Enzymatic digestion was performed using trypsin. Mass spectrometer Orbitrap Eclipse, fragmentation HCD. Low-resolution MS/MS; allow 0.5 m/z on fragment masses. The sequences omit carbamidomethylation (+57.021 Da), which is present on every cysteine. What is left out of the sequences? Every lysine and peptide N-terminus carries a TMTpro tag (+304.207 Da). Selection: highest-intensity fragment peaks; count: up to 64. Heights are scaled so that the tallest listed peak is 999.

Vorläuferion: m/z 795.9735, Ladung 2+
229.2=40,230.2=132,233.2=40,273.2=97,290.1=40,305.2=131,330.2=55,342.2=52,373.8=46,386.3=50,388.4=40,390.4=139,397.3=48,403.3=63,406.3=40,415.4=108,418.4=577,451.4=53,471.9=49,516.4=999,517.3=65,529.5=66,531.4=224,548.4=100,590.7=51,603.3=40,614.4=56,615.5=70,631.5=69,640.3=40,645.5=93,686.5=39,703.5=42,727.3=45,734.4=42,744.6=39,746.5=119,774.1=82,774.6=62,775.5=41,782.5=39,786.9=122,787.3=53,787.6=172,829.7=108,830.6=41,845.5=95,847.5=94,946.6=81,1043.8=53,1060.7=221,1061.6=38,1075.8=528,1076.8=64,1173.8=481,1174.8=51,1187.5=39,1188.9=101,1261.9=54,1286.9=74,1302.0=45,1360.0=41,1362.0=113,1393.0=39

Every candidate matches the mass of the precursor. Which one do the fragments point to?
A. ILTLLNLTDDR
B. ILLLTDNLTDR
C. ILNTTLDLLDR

ILNTTLDLLDR, option C. Matched b and y ion counts: 6 for A, 6 for B and 17 for C.

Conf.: 99%
Assigned peaks: 273.2 = y2-NH3; 290.1 = y2; 386.3 = y3-NH3; 390.4 = a1; 403.3 = y3; 418.4 = b1; 516.4 = y4; 517.3 = y4 isotope; 531.4 = b2; 614.4 = y5-NH3; 631.5 = y5; 645.5 = b3; 744.6 = y6; 746.5 = b4; 786.9 = p-H2O++; 829.7 = b5-H2O; 845.5 = y7; 847.5 = b5; 946.6 = y8; 1060.7 = y9; 1061.6 = y9 isotope; 1075.8 = b7; 1076.8 = b7 isotope; 1173.8 = y10; 1174.8 = y10 isotope; 1188.9 = b8; 1302.0 = b9